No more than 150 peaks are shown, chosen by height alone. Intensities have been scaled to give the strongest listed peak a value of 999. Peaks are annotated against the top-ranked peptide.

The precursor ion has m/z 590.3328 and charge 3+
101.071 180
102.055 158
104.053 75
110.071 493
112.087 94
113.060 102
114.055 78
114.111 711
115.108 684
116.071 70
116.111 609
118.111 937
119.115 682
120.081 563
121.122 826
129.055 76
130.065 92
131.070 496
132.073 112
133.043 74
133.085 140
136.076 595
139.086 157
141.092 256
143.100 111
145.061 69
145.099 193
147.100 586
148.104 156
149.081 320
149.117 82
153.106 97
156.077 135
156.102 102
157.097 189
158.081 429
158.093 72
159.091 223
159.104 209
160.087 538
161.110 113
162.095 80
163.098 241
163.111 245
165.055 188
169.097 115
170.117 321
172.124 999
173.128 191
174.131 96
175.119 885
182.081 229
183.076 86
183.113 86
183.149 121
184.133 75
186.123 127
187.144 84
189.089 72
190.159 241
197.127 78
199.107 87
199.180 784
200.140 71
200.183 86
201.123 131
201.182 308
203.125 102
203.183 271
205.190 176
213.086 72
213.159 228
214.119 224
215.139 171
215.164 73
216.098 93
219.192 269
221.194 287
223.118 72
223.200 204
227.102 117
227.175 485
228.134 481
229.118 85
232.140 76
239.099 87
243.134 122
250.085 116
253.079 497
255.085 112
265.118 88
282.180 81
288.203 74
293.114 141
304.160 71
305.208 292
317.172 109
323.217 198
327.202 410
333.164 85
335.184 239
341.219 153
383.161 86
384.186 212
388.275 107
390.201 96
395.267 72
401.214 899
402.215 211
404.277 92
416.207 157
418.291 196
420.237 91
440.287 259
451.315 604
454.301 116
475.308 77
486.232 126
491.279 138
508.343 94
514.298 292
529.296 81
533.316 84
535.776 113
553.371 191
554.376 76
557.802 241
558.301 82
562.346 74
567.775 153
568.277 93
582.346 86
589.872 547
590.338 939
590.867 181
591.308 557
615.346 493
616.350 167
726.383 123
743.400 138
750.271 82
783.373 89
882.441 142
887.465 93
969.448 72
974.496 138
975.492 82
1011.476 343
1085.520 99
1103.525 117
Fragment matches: 101.071: imm(Q), 102.055: imm(E), 112.087: imm(R-NH3), 114.111: reporter ion, 115.108: reporter ion, 116.111: reporter ion, 118.111: reporter ion, 119.115: reporter ion, 121.122: reporter ion, 158.093: y1-NH3+, 175.119: y1+, 199.180: a2+, 200.183: a2+ 13C, 227.175: b2+, 304.160: y2+, 327.202: INV internal, 341.219: IIN internal, 384.186: y3-NH3+, 401.214: y3+, 402.215: y3+ 13C, 440.287: IINV internal, 454.301: b4+, 514.298: y4+, 553.371: b5+, 554.376: b5+ 13C, 615.346: y5+, 616.350: y5+ 13C, 726.383: y6-NH3+, 743.400: y6+, 887.465: y8+, 974.496: y9+, 975.492: y9+ 13C, 1085.520: y10-H2O+, 1103.525: y10+
Hits:
1. IIINVIESGSQTLPER: firm
Calculated monoisotopic mass: 1767.9731 Da | Precursor mass error: +2.0 ppm | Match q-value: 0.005 | Protein match: Putative basement membrane-specific heparan sulfate proteoglycan core protein isoform X11 (C7M84_005268, A0A3R7SUV3) | Protein positions: 796-811 | Taxon: Penaeus vannamei

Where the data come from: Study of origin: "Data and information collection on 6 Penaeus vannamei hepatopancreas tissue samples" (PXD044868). Species: Penaeus vannamei. Sample conditions: material: hepatopancreas; treatment: white spot syndrome virus infection; time: 12 h post infection. Digestion was done with trypsin. The measurements were made on Q Exactive HF.